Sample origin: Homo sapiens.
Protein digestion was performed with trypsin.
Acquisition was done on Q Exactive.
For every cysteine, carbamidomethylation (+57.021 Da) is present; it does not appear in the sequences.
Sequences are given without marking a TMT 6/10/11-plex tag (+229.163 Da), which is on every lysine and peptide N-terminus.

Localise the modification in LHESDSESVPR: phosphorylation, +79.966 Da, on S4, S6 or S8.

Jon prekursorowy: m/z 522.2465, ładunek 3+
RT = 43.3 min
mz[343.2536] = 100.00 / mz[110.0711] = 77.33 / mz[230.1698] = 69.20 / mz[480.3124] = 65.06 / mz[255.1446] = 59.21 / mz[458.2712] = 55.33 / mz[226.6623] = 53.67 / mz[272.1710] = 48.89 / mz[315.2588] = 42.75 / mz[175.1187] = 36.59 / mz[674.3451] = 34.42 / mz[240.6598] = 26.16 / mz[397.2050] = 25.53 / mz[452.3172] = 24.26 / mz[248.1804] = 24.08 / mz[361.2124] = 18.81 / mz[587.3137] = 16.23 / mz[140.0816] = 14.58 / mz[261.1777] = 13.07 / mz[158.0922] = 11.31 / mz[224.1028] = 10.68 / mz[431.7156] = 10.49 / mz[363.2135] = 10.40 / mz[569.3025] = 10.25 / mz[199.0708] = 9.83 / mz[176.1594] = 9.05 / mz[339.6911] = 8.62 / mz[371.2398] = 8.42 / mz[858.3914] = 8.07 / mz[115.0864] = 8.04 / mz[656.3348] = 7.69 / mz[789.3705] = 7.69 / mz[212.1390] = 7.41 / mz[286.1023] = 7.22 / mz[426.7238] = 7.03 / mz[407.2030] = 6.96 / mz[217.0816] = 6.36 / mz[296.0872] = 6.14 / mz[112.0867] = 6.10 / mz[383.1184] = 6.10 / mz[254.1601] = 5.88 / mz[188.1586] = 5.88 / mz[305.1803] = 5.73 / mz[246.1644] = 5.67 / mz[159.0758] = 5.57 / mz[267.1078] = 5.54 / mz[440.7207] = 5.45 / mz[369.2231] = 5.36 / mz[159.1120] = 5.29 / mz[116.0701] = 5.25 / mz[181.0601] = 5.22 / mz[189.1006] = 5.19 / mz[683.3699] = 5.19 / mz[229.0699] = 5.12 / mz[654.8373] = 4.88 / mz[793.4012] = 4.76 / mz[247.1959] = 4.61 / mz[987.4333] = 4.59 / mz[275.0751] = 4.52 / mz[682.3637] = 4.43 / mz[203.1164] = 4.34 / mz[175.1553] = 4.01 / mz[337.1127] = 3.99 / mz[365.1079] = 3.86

With the modification at S4, the peptide reads LHES(+79.97)DSESVPR. Looking at y(6) at 674.3451 and y(7) at 789.3705, the match is with S4, not with S6. The modification must be on S4, not on S8, to fit y(4) at 458.2712, y(5) at 587.3137 and y(6) at 674.3451.

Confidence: 0.99
What each peak is:
m/z 110.07: Imm-H
m/z 112.09: Imm-R-NH3
m/z 158.09: y(1)-NH3
m/z 175.12: y(1)
m/z 199.07: int. SE-H2O
m/z 217.08: int. SE
m/z 230.17: cleaved tag
m/z 240.66: b(2)^2
m/z 254.16: y(2)-H2O
m/z 255.14: y(2)-NH3
m/z 267.11: int. HE
m/z 272.17: y(2)
m/z 305.18: b(3)^2
m/z 315.26: a(1)
m/z 339.69: b(4)-H3PO4^2
m/z 343.25: b(1)
m/z 371.24: y(3)
m/z 397.21: b(5)-H3PO4^2
m/z 440.72: b(6)-H3PO4^2
m/z 452.32: a(2)
m/z 458.27: y(4)
m/z 480.31: b(2)
m/z 569.30: y(5)-H2O
m/z 587.31: y(5)
m/z 656.33: y(6)-H2O
m/z 674.35: y(6)
m/z 789.37: y(7)
m/z 793.40: b(5)-H3PO4
m/z 858.39: y(8)-H3PO4
m/z 987.43: y(9)-H3PO4